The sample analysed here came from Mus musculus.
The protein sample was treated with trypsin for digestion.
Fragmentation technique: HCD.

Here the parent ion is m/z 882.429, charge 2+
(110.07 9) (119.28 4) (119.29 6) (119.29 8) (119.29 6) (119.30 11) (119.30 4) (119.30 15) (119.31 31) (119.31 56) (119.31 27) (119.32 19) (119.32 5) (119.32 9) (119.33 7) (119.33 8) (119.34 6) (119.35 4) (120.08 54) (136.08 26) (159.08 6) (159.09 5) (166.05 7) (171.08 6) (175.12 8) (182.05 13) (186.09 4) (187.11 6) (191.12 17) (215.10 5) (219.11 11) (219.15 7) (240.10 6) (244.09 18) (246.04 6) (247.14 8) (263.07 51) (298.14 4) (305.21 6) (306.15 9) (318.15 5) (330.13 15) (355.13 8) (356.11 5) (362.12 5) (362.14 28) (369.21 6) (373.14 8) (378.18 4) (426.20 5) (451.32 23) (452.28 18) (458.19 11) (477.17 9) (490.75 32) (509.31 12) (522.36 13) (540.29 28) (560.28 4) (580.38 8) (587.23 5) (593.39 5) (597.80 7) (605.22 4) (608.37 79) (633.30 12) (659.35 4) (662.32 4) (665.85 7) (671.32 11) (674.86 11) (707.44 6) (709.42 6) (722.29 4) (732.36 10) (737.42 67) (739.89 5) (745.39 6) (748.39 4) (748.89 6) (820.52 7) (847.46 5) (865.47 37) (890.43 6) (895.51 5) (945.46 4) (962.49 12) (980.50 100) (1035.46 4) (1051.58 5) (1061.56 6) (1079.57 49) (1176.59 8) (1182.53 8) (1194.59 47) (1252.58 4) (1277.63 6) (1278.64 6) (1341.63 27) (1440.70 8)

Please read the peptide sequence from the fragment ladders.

Neutral mass 1762.843 Da (precursor m/z 882.429, 2+).

b series, reading in from the N-terminus, initial value a proton (1.007):
b1 452.28: +451.27 = F with the terminal +304.21
b2 509.31: +57.03 = G
b3 608.37: +99.06 = V
b4 737.42: +129.05 = E
b5 865.47: +128.05 = Q
b6 980.50: +115.03 = D
b7 1079.57: +99.07 = V
b8 1194.59: +115.02 = D
b9 1341.63: +147.04 = M(+15.99)
b10 1440.70: +99.07 = V
Difference between MH+ less water and the last b ion: 305.14 = a stretch that the mass alone does not identify

Putting the steps together: [TMTpro]-FGVEQDVDM[Oxidation]V[305.14]. This is not a full sequence.

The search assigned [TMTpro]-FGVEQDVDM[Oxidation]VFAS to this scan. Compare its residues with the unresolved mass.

The gap of 305.14 is FAS, calculated 305.138.
The whole peptide comes to 1762.841 Da, against 1762.843 measured.

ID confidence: 99%
Fragment assignments:
m/z 980.50: b_6
m/z 608.37: b_3
m/z 737.42: b_4
m/z 120.08: imm. F
m/z 1079.57: b_7
m/z 1194.59: b_8
m/z 865.47: b_5
m/z 362.14: internal-VDM[Oxidation]
m/z 1341.63: b_9
m/z 452.28: b_1
m/z 330.13: internal-DVD
m/z 509.31: b_2
m/z 962.49: b_6-H2O
m/z 458.19: internal-QDVD
m/z 477.17: internal-DVDM[Oxidation]
m/z 306.15: y_3-H2O
m/z 373.14: internal-EQD
m/z 1440.70: b_10
m/z 355.13: internal-EQD-H2O
m/z 580.38: a_3
m/z 1176.59: b_8-H2O
m/z 1061.56: b_7-H2O
m/z 1278.64: b_9-CH4SO isotope
m/z 305.21: whole tag
m/z 709.42: a_4
m/z 159.08: y_2-H2O
m/z 1277.63: b_9-CH4SO
m/z 847.46: b_5-H2O
m/z 1051.58: a_7